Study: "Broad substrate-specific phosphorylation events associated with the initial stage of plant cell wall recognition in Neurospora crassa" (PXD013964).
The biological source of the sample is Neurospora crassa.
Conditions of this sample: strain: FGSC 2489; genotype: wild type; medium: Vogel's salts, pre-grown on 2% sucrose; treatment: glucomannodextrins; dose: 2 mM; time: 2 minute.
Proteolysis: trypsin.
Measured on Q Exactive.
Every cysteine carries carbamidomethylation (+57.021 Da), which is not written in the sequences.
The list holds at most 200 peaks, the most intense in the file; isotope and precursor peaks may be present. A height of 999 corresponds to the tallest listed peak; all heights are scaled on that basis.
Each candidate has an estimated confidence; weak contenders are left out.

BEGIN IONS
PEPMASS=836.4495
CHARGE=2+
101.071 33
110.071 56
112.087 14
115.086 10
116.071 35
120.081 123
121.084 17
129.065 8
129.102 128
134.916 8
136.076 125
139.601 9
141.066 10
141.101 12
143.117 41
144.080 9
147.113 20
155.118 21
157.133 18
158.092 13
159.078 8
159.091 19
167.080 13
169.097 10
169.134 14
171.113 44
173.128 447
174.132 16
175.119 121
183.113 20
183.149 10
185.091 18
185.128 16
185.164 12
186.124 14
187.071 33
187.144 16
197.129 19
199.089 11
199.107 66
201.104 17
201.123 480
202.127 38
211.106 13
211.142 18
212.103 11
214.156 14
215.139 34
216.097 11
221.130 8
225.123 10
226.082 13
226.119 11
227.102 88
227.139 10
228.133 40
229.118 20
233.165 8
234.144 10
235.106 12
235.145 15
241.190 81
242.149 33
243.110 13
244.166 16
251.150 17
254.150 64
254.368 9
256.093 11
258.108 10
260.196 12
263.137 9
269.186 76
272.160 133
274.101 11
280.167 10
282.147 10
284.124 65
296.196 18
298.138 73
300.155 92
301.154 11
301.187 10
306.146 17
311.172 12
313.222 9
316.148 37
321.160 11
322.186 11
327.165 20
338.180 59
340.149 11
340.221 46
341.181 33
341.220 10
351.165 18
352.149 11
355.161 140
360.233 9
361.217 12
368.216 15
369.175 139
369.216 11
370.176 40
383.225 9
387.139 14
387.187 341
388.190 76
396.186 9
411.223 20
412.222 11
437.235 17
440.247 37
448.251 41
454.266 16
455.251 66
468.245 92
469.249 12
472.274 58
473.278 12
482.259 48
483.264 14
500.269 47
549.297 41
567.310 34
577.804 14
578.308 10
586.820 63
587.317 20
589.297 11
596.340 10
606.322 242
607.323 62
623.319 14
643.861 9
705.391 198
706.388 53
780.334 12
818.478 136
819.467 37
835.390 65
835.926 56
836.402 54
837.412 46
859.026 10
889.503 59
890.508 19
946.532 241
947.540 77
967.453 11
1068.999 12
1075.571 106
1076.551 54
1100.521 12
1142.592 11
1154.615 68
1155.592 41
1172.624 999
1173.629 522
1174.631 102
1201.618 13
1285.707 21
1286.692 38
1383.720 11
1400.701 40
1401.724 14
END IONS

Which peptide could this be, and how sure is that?
SLADLPEGAIVGTSSVR, probability 0.99

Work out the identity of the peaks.
1172.624	y12
1173.629	y12 13C
201.123	b2
173.128	a2
387.187	b4
606.322	y6
946.532	y10
705.391	y7
355.161	int PEGA
369.175	b4-H2O
818.478	y8
272.160	b3
175.119	y1
1075.571	y11
1174.631	y12 13C2
300.155	int LAD
468.245	int PEGAI
227.102	int PE
947.540	y10 13C
388.190	b4 13C
1154.615	y12-H2O
199.107	int PE-CO
284.124	int PEG
254.150	b3-H2O
586.820	y12 2+
607.323	y6 13C
889.503	y9
472.274	a5
706.388	y7 13C
482.259	b5-H2O
500.269	b5
549.297	y5
448.251	y4
1155.592	y12-NH3
370.176	b4-H2O 13C
202.127	b2 13C
567.310	int PEGAIV
101.071	int GA-CO
242.149	int GAI
187.071	int AD
1285.707	y13
183.113	b2-H2O
587.317	y12 2+ 13C
229.118	int DL
890.508	y9 13C
157.133	int LA-CO
211.142	int LP
174.132	a2 13C
244.166	a3
185.128	int LA
483.264	b5-H2O 13C
112.087	immonium R-NH3
577.804	y12-H2O 2+
158.092	y1-NH3
473.278	a5 13C
469.249	int PEGAI 13C
361.217	y3
589.297	y6-NH3
1383.720	y14-NH3
578.308	y12-H2O 2+ 13C
183.149	int LP-CO
258.108	int EGA
341.220	int GAIV
141.066	int GT-H2O
129.065	int GA
159.078	int GT

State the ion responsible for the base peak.
m/z 1172.624: y12, the last 12 residues (PEGAIVGTSSVR), charge 1+.

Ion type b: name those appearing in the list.
b2, b3, b4 and b5.

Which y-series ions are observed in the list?
y1, y3, y4, y5, y6, y7, y8, y9, y10, y11, y12 and y13.

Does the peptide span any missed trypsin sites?
Zero.